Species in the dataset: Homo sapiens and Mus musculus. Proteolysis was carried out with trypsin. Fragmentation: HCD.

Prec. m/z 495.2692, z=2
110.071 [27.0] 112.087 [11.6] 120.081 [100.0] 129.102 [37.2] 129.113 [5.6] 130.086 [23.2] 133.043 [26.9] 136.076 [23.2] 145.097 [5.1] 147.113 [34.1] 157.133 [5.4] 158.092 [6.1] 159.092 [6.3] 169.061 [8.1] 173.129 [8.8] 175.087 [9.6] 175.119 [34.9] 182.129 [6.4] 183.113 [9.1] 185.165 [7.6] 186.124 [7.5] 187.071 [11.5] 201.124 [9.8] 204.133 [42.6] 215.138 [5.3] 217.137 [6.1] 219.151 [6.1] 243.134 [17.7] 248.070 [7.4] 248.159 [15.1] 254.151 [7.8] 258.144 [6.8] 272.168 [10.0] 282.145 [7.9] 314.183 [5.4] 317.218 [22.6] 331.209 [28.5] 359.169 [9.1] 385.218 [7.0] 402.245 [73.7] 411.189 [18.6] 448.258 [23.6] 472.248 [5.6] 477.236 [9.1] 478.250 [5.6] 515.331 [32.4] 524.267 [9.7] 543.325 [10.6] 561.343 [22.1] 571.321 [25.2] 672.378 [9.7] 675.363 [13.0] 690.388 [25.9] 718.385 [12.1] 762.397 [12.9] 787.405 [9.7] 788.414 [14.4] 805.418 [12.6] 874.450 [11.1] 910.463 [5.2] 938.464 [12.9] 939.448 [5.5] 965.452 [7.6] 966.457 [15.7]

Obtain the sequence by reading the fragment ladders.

For precursor m/z 495.2692 and charge 2+: neutral mass 988.524 Da.

y series, read from the C-terminus, beginning at water plus a proton (19.018):
y1 147.113: +128.095 = K
y2 204.133: +57.020 = G
y3 317.218: +113.085 = L/I
y4 448.258: +131.040 = M
y5 561.343: +113.085 = L/I
y6 690.388: +129.045 = E
Between the last y ion and the whole peptide (MH+): 299.14 = an unassigned stretch

So far the sequence reads <299.14>ELMLGK, with masses in place of the unread parts. L = Leu or Ile.

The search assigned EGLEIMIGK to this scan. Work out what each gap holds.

EGL weighs 299.148, for the gap of 299.14.
The whole peptide comes to 988.526 Da, against 988.524 measured.

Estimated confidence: secure, 99%
Peak annotations: [(129.102, "y1-H2O"), (130.086, "y1-NH3"), (147.113, "y1"), (169.061, "b2-H2O"), (186.124, "y2-H2O"), (187.071, "b2"), (204.133, "y2"), (282.145, "b3-H2O"), (317.218, "y3"), (411.189, "b4-H2O"), (448.258, "y4"), (524.267, "b5-H2O"), (561.343, "y5"), (672.378, "y6-H2O"), (690.388, "y6")]